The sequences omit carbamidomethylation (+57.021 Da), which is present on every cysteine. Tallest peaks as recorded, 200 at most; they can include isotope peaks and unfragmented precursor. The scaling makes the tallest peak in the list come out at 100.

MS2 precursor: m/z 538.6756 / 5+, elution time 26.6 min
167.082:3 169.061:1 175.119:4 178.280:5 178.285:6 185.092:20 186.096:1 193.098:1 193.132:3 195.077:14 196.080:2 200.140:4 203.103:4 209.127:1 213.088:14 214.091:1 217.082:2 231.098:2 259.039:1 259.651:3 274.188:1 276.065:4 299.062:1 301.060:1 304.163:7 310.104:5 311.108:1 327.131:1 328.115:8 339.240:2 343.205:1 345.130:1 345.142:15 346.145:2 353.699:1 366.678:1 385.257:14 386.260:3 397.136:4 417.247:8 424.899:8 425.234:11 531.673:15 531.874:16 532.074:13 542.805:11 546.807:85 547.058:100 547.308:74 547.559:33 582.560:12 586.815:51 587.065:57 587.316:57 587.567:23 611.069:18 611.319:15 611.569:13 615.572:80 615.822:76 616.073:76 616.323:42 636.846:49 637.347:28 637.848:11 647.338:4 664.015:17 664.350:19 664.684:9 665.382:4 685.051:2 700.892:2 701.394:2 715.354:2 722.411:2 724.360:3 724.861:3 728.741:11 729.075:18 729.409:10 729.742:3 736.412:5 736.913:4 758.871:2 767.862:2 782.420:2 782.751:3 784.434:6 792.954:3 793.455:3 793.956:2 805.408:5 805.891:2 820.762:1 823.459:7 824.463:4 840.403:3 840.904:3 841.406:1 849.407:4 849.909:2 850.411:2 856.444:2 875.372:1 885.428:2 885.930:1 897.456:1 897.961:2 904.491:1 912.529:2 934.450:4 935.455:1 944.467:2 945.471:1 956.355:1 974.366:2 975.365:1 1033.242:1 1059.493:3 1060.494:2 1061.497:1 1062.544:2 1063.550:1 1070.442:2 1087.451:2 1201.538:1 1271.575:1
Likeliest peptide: ETDCGTDRGILAKPLKEGTETIER, 99%
PTMs: only the fixed ones | Elemental formula: C111H189N33O42S | Calculated monoisotopic mass: 2688.3389 Da | Precursor error: +1.0 ppm | Observed mass: 2688.342 Da | Stretches of unproven order: E1-T2, D3-C4, G5-I10, P14-L15, G18-T19
Fragment annotation: 175.12 [y1]; 203.10 [a2]; 209.13 [y3(2+)]; 213.09 [b2-H2O]; 214.09 [b2-H2O isotope]; 231.10 [b2]; 259.65 [y4(2+)]; 304.16 [y2]; 328.12 [b3-H2O]; 417.25 [y3]; 424.90 [y11(3+)]; 425.23 [y11(3+) isotope]; 636.85 [y11(2+)]; 637.35 [y11(2+) isotope]; 637.85 [y11(2+) 2nd isotope]; 647.34 [y5]; 700.89 [y12(2+)]; 701.39 [y12(2+) isotope]; 728.74 [y20(3+)]; 729.08 [y20(3+) isotope]; 729.41 [y20(3+) 2nd isotope]; 729.74 [y20(3+) 3rd isotope]; 736.41 [y13(2+)]; 736.91 [y13(2+) isotope]; 784.43 [y14-NH3(2+)]; 792.95 [y14(2+)]; 793.46 [y14(2+) isotope]; 793.96 [y14(2+) 2nd isotope]; 805.41 [y7]; 805.89 [b15-NH3(2+)]; 934.45 [y8]; 935.46 [y8 isotope]; 974.37 [b9-H2O]; 975.37 [b9-H2O isotope]; 1062.54 [y9]; 1063.55 [y9 isotope]; 1087.45 [b10-H2O]; 1271.58 [b12-H2O]

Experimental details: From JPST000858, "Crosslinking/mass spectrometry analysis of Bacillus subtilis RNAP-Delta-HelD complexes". Sample conditions: organism: Bacillus subtilis; material: purified RNA polymerase complex; genotype: RNAP from helD and rpoE (delta) deletion strain; treatment: delta and HelD added; extract: SEC-enriched crosslinked peptides; fraction: SEC fraction 8. Protease for the digest: trypsin. Spectrometer: Orbitrap Fusion Lumos.